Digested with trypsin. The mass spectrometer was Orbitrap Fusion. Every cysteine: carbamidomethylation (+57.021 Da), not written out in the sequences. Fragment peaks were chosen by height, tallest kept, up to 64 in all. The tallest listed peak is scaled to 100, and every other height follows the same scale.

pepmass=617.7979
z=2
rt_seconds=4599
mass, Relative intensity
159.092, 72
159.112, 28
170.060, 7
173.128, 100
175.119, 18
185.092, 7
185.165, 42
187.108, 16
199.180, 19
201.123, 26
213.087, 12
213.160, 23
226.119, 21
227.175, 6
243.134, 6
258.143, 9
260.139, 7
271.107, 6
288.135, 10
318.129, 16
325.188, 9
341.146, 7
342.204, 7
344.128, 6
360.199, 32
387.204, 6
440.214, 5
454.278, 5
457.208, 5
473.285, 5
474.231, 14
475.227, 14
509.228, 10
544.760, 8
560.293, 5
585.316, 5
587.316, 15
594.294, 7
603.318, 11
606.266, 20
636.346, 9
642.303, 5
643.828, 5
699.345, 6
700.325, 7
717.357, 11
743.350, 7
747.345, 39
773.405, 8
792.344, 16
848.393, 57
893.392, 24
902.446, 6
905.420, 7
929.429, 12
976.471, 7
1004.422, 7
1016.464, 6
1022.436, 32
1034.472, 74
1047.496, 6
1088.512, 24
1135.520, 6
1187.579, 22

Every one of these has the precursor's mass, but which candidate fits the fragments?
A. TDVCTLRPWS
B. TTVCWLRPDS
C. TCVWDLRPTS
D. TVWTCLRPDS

Answer: D

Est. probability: 0.98
Peak assignments: y3 = 318.129; y4 = 474.231; y5 = 587.316; y6 = 747.345; y7 = 848.393; y8 = 1034.472; b2 = 201.123; b3 = 387.204; y4-NH3 = 457.208; y8-H2O = 1016.464; y8-NH3^2 = 509.228; b6-H2O = 743.350; a2 = 173.128; int PD-CO = 185.092; int PD = 213.087; int WT-CO = 260.139; int WT = 288.135; W immonium = 159.092
Likely interfering peptide: VLETWMDGQR (2+), giving y1 = 175.119; b2 = 213.160; b3 = 342.204; y3 = 360.199; y4 = 475.227; y5 = 606.266; y6 = 792.344; y7 = 893.392; y8 = 1022.436; y9 = 1135.520